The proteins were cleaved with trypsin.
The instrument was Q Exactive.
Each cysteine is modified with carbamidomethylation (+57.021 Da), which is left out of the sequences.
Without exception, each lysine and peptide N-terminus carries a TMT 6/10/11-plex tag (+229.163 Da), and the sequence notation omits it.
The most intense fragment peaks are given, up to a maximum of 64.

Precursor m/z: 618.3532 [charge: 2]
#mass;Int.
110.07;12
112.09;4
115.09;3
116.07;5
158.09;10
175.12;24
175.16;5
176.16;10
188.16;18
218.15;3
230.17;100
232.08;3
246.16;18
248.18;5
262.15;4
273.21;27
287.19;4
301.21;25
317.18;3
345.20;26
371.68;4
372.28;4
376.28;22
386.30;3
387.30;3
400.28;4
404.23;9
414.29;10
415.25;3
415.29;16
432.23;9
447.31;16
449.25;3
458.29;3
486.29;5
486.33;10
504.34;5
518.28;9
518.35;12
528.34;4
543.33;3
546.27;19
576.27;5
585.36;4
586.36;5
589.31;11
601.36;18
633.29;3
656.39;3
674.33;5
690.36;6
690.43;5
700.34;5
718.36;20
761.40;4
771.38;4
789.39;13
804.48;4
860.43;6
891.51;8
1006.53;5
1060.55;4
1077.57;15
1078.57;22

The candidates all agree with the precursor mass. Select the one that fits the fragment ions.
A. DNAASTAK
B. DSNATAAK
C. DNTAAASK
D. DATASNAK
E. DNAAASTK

Answer B: DSNATAAK. How many b and y ions does each candidate match? 6 for A, 12 for B, 4 for C, 6 for D and 4 for E.

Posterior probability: 0.99
Ions assigned: 230.17 -> cleaved tag; 345.20 -> b1; 376.28 -> y1; 404.23 -> a2; 432.23 -> b2; 447.31 -> y2; 518.28 -> a3; 518.35 -> y3; 546.27 -> b3; 690.36 -> a5; 690.43 -> y5; 700.34 -> b5-H2O; 718.36 -> b5; 761.40 -> a6; 771.38 -> b6-H2O; 789.39 -> b6; 804.48 -> y6; 860.43 -> b7; 891.51 -> y7